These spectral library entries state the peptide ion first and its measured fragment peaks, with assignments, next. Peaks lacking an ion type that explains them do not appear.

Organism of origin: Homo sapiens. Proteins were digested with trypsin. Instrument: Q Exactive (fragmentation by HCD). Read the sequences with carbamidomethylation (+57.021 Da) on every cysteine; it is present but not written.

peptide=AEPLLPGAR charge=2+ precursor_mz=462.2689
70.066	64	Imm-P
84.045	4	Imm-E-18
86.097	37	Imm-L/I
101.072	2	int GA-28
102.055	13	Imm-E
127.087	3	int PG-28
129.066	2	int GA
155.082	12	int PG
173.092	39	a2
175.119	9	y1
183.149	52	int PL-28
201.087	16	b2
211.144	72	int PL
298.139	2	b3
303.177	4	y3
324.228	15	int PLL
362.229	23	y7^2
383.204	9	y4-17
400.230	100	y4
513.315	50	y5
626.398	20	y6
723.450	22	y7
Confidence: confident, 99%